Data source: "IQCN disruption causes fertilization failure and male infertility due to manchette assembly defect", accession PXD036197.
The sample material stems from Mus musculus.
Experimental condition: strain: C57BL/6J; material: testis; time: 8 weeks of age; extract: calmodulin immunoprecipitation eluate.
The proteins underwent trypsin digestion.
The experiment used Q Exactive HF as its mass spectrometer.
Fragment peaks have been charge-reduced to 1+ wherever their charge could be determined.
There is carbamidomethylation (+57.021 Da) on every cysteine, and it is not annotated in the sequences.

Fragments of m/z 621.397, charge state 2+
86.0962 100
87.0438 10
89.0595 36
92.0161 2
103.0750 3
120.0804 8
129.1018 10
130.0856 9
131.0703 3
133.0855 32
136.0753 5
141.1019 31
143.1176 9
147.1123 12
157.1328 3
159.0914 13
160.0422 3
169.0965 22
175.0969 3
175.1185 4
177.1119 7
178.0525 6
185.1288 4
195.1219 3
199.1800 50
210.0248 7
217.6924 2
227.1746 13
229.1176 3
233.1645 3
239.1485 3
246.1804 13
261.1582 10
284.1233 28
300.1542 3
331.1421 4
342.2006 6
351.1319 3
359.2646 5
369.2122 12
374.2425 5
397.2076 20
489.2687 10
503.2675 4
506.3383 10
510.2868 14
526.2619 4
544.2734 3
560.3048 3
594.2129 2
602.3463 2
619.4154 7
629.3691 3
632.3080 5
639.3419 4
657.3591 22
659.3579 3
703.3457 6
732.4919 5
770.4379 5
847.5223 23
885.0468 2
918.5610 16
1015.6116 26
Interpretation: IIPADIIFIVK [confident, 99%]
Modified residues: none; Formula: C62H104N12O14; Monoisotopic mass: 1240.7795 Da; Bond coverage: 9 of 10; Observed mass: 1240.779 Da; Specificity: one end was not made by the enzyme; Order taken from the database: none
Fragment matches:
- 86.0962: Imm-L/I
- 120.0804: Imm-F
- 129.1018: y1-H2O
- 130.0856: y1-NH3
- 141.1019: internal-PA-CO
- 147.1123: y1
- 169.0965: internal-PA
- 199.1800: a2
- 227.1746: b2
- 229.1176: internal-DI
- 233.1645: internal-IF-CO
- 246.1804: y2
- 261.1582: internal-IF
- 284.1233: internal-PAD
- 300.1542: internal-ADI
- 342.2006: internal-DII
- 359.2646: y3
- 374.2425: internal-IIF
- 397.2076: internal-IPAD
- 489.2687: internal-DIIF
- 506.3383: y4
- 510.2868: b5
- 619.4154: y5
- 657.3591: internal-PADIIF
- 732.4919: y6
- 847.5223: y7
- 918.5610: y8
- 1015.6116: y9